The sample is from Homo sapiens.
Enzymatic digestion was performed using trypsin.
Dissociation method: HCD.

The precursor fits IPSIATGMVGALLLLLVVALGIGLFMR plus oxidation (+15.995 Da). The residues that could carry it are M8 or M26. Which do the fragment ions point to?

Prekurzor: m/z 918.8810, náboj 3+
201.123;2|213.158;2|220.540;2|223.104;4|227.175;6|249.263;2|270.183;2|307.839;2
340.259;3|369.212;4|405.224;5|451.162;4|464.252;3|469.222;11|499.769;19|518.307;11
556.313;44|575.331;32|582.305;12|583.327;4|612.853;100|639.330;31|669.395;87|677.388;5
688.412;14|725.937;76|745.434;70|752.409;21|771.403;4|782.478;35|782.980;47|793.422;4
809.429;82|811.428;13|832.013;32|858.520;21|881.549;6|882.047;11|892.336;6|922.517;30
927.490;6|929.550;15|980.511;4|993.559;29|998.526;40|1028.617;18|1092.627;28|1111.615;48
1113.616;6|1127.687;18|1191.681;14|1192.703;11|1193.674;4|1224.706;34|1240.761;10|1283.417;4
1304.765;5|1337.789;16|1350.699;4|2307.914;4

y7 at 809.429, b11 at 998.526 and b12 at 1111.615 can be explained by M26 but not by M8. The site is M26, that is, IPSIATGMVGALLLLLVVALGIGLFM(ox)R.

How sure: 0.90
Other contenders: PISIATGMVGALLLLLVVALGIGLFM(ox)R (0.05)
Matched peaks for the first candidate: y7 at 809.429, y7-CH4SO at 745.434, b12 at 1111.615, b11 at 998.526, b13 at 1224.706, y5-CH4SO at 575.331, y5 at 639.330, y8 at 922.517, y9 at 993.559, y10 at 1092.627, y8-CH4SO at 858.520, y6 at 752.409, y11-CH4SO at 1127.687, y10-CH4SO at 1028.617, b14 at 1337.789, y9-CH4SO at 929.550, y11 at 1191.681, y6-CH4SO at 688.412, y4 at 582.305, y3 at 469.222, y4-CH4SO at 518.307, b10 at 927.490, y7^2+ at 405.224, y12 at 1304.765, b8 at 771.403, b11-H2O at 980.511, PSIA internal at 369.212, LLL internal at 340.259, a3 at 270.183